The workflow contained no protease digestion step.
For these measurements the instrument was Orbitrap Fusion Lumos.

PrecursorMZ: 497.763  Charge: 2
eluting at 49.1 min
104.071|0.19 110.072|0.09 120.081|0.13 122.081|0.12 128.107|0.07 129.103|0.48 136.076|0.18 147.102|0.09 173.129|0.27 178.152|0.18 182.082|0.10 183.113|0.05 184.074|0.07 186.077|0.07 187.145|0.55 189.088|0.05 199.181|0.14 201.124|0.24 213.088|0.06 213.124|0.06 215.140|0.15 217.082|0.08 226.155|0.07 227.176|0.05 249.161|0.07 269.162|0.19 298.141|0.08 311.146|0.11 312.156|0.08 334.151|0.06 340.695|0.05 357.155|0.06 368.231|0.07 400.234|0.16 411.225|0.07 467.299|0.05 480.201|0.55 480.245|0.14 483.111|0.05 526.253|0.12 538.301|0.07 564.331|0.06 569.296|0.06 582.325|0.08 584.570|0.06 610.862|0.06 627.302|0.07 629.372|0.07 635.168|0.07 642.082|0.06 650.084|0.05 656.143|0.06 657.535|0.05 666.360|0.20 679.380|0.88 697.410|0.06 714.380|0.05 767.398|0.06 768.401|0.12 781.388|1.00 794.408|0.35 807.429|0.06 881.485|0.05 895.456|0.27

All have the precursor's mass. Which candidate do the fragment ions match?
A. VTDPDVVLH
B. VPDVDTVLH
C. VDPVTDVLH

Answer: A

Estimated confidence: confident
Peak labels: 269.162 (y2), 368.231 (y3), 467.299 (y4), 582.325 (y5), 679.380 (y6), 794.408 (y7), 895.456 (y8), 201.124 (b2), 627.302 (b6), 183.113 (b2-H2O), 298.141 (b3-H2O), 173.129 (a2), 312.156 (internal PDV), 411.225 (internal PDVV), 110.072 (Imm-H)